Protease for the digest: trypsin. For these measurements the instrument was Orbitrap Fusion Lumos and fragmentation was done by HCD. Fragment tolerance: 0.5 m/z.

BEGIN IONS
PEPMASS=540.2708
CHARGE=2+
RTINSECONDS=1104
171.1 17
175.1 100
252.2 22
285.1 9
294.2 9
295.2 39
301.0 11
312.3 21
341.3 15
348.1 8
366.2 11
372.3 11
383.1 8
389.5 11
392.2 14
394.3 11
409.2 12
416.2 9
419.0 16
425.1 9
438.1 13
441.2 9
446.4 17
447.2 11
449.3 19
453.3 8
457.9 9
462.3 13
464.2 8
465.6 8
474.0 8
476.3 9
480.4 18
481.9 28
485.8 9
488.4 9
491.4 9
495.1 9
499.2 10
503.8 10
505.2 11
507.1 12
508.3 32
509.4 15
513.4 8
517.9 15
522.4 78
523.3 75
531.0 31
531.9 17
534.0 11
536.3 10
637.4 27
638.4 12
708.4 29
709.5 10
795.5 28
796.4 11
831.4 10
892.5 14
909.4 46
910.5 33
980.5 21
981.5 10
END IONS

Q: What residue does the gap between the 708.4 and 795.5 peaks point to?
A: The observed gap, 87.1, agrees with the residue mass of serine (S), 87.0.

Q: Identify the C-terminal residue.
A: Lysine, written K.

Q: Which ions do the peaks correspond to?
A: 171.1 is b2+; 285.1 is b3+; 372.3 is b4+; 392.2 is y4+; 449.3 is y5+; 531.0 is p-H2O++; 536.3 is y6+; 637.4 is y7+; 638.4 is y7+ M+1; 708.4 is y8+; 709.5 is y8+ M+1; 795.5 is y9+; 796.4 is y9+ M+1; 892.5 is y10-NH3+; 909.4 is y10+; 910.5 is y10+ M+1; 980.5 is y11+; 981.5 is y11+ M+1

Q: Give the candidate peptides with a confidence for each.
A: VANSATSGTSGK
P(correct): 99%

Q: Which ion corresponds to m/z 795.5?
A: The ion y9+ accounts for m/z 795.5: the last 9 residues (SATSGTSGK), charge 1+.

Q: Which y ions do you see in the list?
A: y4, y5, y6, y7, y8, y9, y10 and y11.

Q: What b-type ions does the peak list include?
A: b2, b3 and b4.